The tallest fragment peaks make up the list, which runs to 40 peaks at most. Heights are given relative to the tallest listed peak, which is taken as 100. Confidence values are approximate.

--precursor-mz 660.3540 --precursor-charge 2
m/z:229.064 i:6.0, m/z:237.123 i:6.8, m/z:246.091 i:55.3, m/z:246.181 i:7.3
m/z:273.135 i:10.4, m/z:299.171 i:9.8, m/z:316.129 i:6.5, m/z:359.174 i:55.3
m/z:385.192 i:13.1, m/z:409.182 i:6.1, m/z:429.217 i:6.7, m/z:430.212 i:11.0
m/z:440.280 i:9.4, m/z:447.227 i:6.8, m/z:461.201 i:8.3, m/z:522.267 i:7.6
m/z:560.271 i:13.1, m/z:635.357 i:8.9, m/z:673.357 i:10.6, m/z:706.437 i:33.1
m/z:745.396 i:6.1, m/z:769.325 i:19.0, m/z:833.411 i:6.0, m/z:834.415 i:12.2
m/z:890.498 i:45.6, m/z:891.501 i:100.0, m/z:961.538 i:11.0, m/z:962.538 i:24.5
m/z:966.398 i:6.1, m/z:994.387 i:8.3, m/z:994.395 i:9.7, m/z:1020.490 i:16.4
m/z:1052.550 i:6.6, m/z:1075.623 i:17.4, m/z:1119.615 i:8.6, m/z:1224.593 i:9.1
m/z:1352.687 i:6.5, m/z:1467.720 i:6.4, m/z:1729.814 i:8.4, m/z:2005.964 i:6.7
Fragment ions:
890.498,y8
961.538,y9
246.091,b2
359.174,b3
430.212,b4
229.064,b2-NH3
299.171,internal NLA
461.201,internal PAYE
560.271,internal PAYEV
673.357,internal PAYEVL
Hits:
1) MNLAPAYEVLAK, fairly high
Modifications: none; Formula: C60H98N14O17S; Calculated mass: 1318.6955 Da; Mass error: -1.6 ppm; Matched intensity: 36%; Bond coverage: 3 of 11; Order taken from the database: M1-N2, P5-K12

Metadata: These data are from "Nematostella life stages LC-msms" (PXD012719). The sample was obtained from Nematostella vectensis. Proteolysis was carried out with trypsin. For these measurements the instrument was Q Exactive. Peaks come from MaxQuant's processed lists, in which most multiply charged fragments are given as 1+.